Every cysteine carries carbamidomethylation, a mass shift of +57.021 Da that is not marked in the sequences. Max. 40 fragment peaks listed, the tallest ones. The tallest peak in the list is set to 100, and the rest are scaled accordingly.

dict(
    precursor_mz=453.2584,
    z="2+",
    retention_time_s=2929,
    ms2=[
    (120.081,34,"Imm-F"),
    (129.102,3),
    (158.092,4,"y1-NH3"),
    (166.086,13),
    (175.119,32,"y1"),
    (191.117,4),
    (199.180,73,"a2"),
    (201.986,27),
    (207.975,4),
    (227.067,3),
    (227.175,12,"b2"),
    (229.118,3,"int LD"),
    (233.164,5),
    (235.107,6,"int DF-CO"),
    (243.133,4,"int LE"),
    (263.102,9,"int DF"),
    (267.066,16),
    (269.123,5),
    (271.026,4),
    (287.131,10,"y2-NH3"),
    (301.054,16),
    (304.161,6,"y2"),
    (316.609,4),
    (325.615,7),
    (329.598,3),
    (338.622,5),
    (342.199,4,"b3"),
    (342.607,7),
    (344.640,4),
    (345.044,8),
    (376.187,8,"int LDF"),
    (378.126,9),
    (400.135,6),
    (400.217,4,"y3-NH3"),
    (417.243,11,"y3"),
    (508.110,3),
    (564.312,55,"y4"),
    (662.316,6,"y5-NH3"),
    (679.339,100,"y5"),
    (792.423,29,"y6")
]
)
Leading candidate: LLDFLER
Probability: 99%
PTMs: none
Formula: C42H68N10O12
Precursor mass error: +0.5 ppm
Cleavages seen: 6 of 6
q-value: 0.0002
Precursor neutral mass: 904.502 Da
Stretches of unproven order: none

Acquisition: Proteins were cut into peptides with trypsin. Which instrument and fragmentation? Q Exactive and HCD.